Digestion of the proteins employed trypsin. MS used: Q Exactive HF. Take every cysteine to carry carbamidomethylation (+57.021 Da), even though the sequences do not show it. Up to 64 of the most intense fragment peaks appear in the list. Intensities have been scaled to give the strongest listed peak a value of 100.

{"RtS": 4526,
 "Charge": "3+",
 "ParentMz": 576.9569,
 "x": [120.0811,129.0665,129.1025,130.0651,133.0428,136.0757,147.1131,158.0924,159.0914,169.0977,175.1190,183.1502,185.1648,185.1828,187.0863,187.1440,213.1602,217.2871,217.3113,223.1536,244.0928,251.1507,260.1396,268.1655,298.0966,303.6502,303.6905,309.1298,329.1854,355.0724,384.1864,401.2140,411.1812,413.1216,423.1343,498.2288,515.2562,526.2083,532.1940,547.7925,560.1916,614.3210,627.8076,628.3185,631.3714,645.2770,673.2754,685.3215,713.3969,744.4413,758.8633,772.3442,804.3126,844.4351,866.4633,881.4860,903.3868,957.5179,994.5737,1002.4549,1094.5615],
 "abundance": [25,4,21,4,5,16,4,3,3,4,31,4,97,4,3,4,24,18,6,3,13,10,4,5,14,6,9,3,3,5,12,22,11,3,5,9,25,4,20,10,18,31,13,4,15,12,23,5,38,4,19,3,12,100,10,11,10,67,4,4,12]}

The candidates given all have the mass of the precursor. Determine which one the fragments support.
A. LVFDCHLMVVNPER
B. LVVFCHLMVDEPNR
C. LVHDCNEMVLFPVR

A; LVFDCHLMVVNPER. Ion matches (b and y): 12 for A, 4 for B and 3 for C.

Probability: 0.99
Interpreted peaks:
y(7) 844.4351
a(2) 185.1648
y(8) 957.5179
y(6) 713.3969
y(5) 614.3210
y(1) 175.1190
F immonium 120.0811
y(4) 515.2562
b(2) 213.1602
y(3) 401.2140
internal FDCH 560.1916
internal CH 298.0966
y(10) 2+ 627.8076
y(3)-NH3 384.1864
internal CHL 411.1812
y(9) 2+ 547.7925
internal HL 251.1507
y(4)-NH3 498.2288
y(11) 2+ 685.3215
C(cam) immonium 133.0428
internal FDC 423.1343
internal DCHL 526.2083
internal HL-CO 223.1536
b(6) 772.3442
internal DCH 413.1216
y(1)-NH3 158.0924